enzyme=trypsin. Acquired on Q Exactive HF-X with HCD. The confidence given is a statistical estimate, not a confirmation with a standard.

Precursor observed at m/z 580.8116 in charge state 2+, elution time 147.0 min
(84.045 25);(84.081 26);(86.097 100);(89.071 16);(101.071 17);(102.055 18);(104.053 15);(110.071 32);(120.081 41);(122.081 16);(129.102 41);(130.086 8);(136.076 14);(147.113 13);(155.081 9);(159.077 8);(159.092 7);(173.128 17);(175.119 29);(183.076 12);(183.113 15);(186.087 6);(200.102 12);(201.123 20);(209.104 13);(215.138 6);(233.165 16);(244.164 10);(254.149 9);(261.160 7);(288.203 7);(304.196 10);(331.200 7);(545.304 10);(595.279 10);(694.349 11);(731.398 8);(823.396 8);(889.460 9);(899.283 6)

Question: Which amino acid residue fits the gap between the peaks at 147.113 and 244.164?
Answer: The peaks are 97.051 apart, matching proline (P) with residue mass 97.053.

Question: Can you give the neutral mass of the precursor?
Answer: Applying (m/z − 1.00728) × 2 yields 1159.609 Da.

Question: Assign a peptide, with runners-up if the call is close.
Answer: LSASAASELSPK
Match confidence: 0.99
Close rivals: none close

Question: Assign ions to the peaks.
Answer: 84.05 -> imm(E-H2O), 84.08 -> imm(K-NH3), 86.10 -> imm(L/I), 102.06 -> imm(E), 129.10 -> y1-H2O, 130.09 -> y1-NH3, 147.11 -> y1, 173.13 -> a2, 183.11 -> b2-H2O, 201.12 -> b2, 244.16 -> y2, 254.15 -> b3-H2O, 331.20 -> y3, 731.40 -> y7, 889.46 -> y9

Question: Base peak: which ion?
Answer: m/z 86.097 is imm(L/I): the immonium ion of leucine or isoleucine.

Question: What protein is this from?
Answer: MAP7 domain containing 1 (MAP7D1, A0A5F4W0Y0, Callithrix jacchus), residues 451 to 462.

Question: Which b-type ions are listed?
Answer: b2.

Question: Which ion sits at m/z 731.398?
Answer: You are looking at y7 at m/z 731.398, which corresponds to the last 7 residues (ASELSPK), charge 1+.